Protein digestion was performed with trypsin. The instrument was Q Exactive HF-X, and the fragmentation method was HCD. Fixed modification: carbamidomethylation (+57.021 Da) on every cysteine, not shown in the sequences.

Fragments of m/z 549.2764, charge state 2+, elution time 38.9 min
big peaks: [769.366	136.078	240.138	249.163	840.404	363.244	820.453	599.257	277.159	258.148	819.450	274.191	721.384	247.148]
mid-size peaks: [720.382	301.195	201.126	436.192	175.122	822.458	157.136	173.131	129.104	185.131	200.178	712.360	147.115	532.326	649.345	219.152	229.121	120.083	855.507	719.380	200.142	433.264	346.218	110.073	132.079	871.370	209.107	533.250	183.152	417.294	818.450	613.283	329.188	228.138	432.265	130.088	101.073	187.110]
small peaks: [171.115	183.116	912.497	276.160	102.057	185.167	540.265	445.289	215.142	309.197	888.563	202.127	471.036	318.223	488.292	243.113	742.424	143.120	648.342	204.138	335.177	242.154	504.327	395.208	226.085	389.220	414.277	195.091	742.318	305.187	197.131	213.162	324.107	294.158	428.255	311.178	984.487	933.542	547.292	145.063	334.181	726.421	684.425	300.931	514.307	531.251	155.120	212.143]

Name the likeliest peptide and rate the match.
GSLAGIYCEK
P(correct): 99%

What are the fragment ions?
imm(E) 102.057 | y1-H2O 129.104 | y1-NH3 130.088 | imm(Y) 136.078 | b2 145.063 | y1 147.115 | b3-H2O 240.138 | int(LAG) 242.154 | b3 258.148 | y2 276.160 | b4-H2O 311.178 | b4 329.188 | int(GIY) 334.181 | y3 436.192 | y4 599.257 | y6 769.366 | y7 840.404
Likely interfering peptide: YLVATDVASR, 2+, precursor 547.81. Ions: y1 175.122 | b2 277.159 | y4 432.265 | y5 547.292 | y6 648.342 | y7 719.380 | y8 818.450